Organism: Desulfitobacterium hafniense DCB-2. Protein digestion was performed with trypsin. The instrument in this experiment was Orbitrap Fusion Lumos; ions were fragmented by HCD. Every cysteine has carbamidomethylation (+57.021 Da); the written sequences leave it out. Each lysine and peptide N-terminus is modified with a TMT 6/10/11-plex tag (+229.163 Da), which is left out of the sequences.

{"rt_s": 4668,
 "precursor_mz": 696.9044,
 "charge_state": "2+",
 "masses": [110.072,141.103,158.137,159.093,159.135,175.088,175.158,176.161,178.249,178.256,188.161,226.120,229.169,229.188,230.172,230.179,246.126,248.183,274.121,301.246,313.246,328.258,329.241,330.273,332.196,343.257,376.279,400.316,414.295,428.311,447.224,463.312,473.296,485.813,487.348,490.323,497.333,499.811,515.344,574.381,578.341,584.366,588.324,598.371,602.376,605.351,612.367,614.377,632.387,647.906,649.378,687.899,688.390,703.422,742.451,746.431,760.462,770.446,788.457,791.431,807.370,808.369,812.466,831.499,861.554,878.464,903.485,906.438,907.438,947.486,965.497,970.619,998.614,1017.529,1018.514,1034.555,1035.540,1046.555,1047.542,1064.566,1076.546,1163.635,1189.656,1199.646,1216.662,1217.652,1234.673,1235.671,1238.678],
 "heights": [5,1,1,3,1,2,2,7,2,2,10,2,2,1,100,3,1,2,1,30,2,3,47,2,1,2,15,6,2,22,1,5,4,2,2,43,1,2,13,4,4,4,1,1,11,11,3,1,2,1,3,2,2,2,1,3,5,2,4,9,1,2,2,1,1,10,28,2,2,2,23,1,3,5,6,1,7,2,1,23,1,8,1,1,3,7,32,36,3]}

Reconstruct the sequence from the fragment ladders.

Precursor at m/z 696.9044 and 2+, hence neutral mass 1391.794 Da.

y ions, from the C-terminus, starting at water plus a proton (19.018):
y1 376.279: +357.261 = K(+229.16)
y2 490.323: +114.044 = N
y3 605.351: +115.028 = D
y4 791.431: +186.080 = W
y5 878.464: +87.033 = S
y6 965.497: +87.033 = S
y7 1064.566: +99.069 = V
Gap between the last y ion and the whole peptide (MH+): 328.24 = V with the terminal +229.16

From a start of one proton (1.007), the b ions read from the N-terminal end:
b1 329.241: +328.234 = V with the terminal +229.16
b2 428.311: +99.070 = V
b3 515.344: +87.033 = S
b4 602.376: +87.032 = S
b5 788.457: +186.081 = W
b6 903.485: +115.028 = D
b7 1017.529: +114.044 = N
Remainder from the last b ion to MH+ minus water: 357.26 = K(+229.16)

Match: VVSSWDNK, calculated mass 1391.781 Da.

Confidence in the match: 99%
Peaks accounted for: 159.093 (imm W) | 230.172 (cleaved tag) | 246.126 (SW-CO internal) | 274.121 (SW internal) | 301.246 (a1) | 329.241 (b1) | 376.279 (y1) | 400.316 (a2) | 428.311 (b2) | 473.296 (y2-NH3) | 487.348 (a3) | 490.323 (y2) | 497.333 (b3-H2O) | 515.344 (b3) | 574.381 (a4) | 584.366 (b4-H2O) | 588.324 (y3-NH3) | 602.376 (b4) | 605.351 (y3) | 687.899 (parent-H2O^2) | 688.390 (parent-NH3^2) | 760.462 (a5) | 770.446 (b5-H2O) | 788.457 (b5) | 791.431 (y4) | 878.464 (y5) | 903.485 (b6) | 947.486 (y6-H2O) | 965.497 (y6) | 1017.529 (b7) | 1046.555 (y7-H2O) | 1047.542 (y7-NH3) | 1064.566 (y7)